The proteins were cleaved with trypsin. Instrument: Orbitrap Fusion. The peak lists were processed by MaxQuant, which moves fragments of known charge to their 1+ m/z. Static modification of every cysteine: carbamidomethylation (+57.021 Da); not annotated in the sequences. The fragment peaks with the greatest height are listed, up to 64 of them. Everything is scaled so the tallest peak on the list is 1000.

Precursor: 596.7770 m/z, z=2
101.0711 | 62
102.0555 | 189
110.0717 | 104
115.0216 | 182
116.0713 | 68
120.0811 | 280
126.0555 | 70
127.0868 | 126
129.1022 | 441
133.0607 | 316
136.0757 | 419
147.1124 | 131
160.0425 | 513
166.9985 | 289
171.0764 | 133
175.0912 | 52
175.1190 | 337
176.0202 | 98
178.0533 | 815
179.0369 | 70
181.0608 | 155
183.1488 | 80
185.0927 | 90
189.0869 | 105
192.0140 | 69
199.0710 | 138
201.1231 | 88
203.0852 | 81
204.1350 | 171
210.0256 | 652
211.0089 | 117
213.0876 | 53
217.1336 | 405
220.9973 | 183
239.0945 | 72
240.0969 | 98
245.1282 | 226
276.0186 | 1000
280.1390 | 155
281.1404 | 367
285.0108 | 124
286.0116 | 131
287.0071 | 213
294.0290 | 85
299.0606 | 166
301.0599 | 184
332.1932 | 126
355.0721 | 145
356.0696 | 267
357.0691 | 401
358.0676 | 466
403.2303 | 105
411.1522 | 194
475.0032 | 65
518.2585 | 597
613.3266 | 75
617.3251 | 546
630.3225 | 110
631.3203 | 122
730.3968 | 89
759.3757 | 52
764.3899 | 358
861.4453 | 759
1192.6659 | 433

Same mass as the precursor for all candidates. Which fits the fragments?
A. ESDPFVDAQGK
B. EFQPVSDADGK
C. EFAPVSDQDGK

Which one? A, ESDPFVDAQGK.

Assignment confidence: very strong
Labelled peaks: imm(Q) 101.0711; a1 102.0555; imm(F) 120.0811; y1-H2O 129.1022; y1 147.1124; a2 189.0869; b2-H2O 199.0710; y2 204.1350; y3 332.1932; y4 403.2303; b4-H2O 411.1522; y5 518.2585; y6 617.3251; y7 764.3899; y8 861.4453